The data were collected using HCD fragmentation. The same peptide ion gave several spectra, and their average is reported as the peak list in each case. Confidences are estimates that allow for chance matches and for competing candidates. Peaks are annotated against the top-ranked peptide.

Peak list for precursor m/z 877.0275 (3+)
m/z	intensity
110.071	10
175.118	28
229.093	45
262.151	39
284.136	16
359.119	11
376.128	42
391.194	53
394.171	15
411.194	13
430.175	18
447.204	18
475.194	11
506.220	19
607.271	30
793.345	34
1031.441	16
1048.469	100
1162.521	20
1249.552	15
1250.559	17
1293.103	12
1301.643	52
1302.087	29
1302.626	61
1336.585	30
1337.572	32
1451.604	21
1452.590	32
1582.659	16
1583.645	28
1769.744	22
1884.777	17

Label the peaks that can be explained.
  175.118 y1
  229.093 b3
  262.151 y2
  376.128 b4
  391.194 y3
  411.194 b5-CH4SO
  447.204 a5
  475.194 b5
  506.220 y4
  607.271 y5
  793.345 y6
  1031.441 y9-NH3
  1048.469 y9
  1162.521 y10
  1249.552 y11
  1250.559 y11+i
  1336.585 y12
  1337.572 y12+i
  1451.604 y13
  1452.590 y13+i
  1582.659 y14
  1583.645 y14+i

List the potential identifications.
GGNM[Oxidation]VDRDWMDSSNPGTWTDESR
ID confidence: probable
Next best: GGNMVDRDWM[Oxidation]DSSNPGTWTDESR (unlikely)
Positional isomers that this scan does not fully resolve.

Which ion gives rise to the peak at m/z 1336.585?
You are looking at y12 at m/z 1336.585, which corresponds to the last 12 residues (SSNPGTWTDESR), charge 1+.